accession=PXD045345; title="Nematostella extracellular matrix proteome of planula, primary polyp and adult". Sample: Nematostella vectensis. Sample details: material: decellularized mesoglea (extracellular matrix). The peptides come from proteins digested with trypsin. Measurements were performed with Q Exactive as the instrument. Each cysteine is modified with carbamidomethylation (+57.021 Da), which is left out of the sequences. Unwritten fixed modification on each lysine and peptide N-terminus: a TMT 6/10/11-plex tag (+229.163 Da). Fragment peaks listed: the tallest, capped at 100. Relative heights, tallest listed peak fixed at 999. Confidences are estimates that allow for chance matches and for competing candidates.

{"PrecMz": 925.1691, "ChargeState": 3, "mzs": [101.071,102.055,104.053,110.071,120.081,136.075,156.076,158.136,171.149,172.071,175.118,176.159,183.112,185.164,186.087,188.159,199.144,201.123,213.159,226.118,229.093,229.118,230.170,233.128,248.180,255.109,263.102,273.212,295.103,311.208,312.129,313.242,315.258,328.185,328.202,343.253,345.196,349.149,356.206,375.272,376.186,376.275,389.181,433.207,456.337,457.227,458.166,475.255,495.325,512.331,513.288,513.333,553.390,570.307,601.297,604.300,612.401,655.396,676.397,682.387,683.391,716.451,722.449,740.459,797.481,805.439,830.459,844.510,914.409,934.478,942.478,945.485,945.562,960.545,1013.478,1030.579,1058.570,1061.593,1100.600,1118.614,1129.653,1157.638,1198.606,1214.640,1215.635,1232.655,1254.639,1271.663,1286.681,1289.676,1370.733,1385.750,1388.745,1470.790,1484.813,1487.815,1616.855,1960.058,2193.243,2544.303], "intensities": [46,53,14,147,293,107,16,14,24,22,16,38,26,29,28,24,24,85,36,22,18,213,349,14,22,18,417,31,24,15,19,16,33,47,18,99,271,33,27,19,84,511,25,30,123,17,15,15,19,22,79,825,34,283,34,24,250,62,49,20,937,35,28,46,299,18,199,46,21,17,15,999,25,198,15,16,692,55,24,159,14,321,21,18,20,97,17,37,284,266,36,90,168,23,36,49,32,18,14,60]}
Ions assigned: 101.071 [imm. Q], 102.055 [imm. E], 110.071 [imm. H], 120.081 [imm. F], 136.075 [imm. Y], 171.149 [int VV-CO], 172.071 [int GN], 185.164 [int LV-CO], 186.087 [int GQ], 199.144 [int VV], 201.123 [int DL-CO], 213.159 [int LV], 226.118 [int PAG], 229.093 [int GNG], 229.118 [int DL], 230.170 [whole tag], 263.102 [int FD], 328.185 [int DLV], 345.196 [b1], 349.149 [int YGQ], 376.186 [int IFD], 376.275 [y1], 433.207 [int GIFD], 457.227 [int DLVE], 475.255 [int FDLV], 495.325 [y2-H2O], 513.288 [b3], 513.333 [y2], 570.307 [b4], 601.297 [int PAGIFD], 612.401 [y3], 655.396 [a5], 683.391 [b5], 722.449 [y4-H2O], 740.459 [y4], 797.481 [y5], 830.459 [b6], 945.485 [b7], 960.545 [y6], 1030.579 [a8], 1058.570 [b8], 1061.593 [y7], 1100.600 [y8-H2O], 1118.614 [y8], 1157.638 [b9], 1214.640 [y9-H2O], 1215.635 [y9-NH3], 1232.655 [y9], 1271.663 [y10-H2O], 1286.681 [b10], 1289.676 [y10], 1370.733 [y11-H2O], 1385.750 [b11], 1388.745 [y11], 1470.790 [y12-NH3], 1484.813 [b12], 1487.815 [y12], 1616.855 [y13]
Likeliest peptide: DPAGIFDLVEVVGNGTYGQVHK
Probability: 99%
Modified residues: only the fixed ones | Formula: C120[13C]8H199N29[15N]2O37 | Calculated mass: 2772.4852 Da | Share of listed intensity explained: 89% | Bonds covered: 20 of 21 | Protein: non-specific serine/threonine protein kinase (NEMVEDRAFT_v1g105663, A7S5T6) | Residues whose order the peaks leave open: P2-A3